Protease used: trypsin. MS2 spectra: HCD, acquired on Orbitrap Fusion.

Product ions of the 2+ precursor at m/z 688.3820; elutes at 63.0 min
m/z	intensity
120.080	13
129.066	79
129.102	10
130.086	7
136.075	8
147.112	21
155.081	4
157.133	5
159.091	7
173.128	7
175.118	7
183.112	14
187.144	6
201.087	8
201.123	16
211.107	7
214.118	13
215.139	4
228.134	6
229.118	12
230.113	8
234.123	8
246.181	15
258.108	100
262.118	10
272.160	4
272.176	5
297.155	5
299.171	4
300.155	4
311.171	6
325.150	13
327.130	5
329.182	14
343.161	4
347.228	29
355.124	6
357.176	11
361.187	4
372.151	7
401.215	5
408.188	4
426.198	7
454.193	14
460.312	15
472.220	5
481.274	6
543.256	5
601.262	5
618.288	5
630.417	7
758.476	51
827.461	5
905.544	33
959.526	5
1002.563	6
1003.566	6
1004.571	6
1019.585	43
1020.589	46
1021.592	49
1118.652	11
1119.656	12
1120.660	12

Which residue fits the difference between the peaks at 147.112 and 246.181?
Gap 99.069: valine (V), residue mass 99.068.

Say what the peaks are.
y1 +K at 147.112, y2 +V at 246.181, y3 +T at 347.228, y4 +L at 460.312, y6 +GL at 630.417, y8 +AG at 758.476, y9 +F at 905.544, y10 +N at 1019.585, y11 +V at 1118.652, b2 +GA at 129.066, b3 +E at 258.108, b4 +V at 357.176, b6 +NF at 618.288, y1-H2O at 129.102, y1-NH3 at 130.086, y10-NH3 at 1002.563, b5-NH3 at 454.193, b6-NH3 at 601.262, a3 at 230.113, a4 at 329.182, int TV-CO at 173.128, int TV-H2O at 183.112, int LT-CO at 187.144, int AE at 201.087, int TV at 201.123, int EV-H2O at 211.107, int VN at 214.118, int LT at 215.139, int GGL at 228.134, int EV at 229.118, int NF-CO at 234.123, int NF at 262.118, int AGGL at 299.171, int AEV at 300.155, int EVN-H2O at 325.150, int EVN at 343.161, int VNF at 361.187, Imm-F at 120.080, y10-NH3 M+1 at 1003.566, y10-NH3 M+2 at 1004.571, y10 M+1 at 1020.589, y10 M+2 at 1021.592, y11 M+1 at 1119.656, y11 M+2 at 1120.660

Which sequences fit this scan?
GAEVNFAGGLLTVK (high, 99%)